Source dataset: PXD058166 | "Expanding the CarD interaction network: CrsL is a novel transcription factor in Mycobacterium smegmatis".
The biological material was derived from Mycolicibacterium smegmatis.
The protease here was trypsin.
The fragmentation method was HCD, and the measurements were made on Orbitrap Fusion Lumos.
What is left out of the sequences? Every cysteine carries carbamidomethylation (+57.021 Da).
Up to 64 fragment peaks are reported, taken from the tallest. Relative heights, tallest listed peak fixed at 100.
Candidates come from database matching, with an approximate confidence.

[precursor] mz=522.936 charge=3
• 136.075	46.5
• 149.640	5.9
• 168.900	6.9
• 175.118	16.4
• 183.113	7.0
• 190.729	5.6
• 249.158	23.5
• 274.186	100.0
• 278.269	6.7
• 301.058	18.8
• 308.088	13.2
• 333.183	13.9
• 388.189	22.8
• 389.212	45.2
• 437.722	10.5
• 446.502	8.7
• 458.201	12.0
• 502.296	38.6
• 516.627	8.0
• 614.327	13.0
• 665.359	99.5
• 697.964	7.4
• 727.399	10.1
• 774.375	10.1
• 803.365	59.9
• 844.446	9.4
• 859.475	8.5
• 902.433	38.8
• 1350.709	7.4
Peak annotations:
136.08 imm(Y)
175.12 y1
274.19 y2
333.18 y5^2
389.21 y3
502.30 y4
665.36 y5
803.37 b8
902.43 b9
Interpretation: GAGPNKDYVYIDVR
Estimated probability: 90%
Explained intensity: 68%; Cleavages seen: 6 of 13; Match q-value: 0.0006; Species: Mycolicibacterium smegmatis; Order not fixed by the main ion series: G1-Y8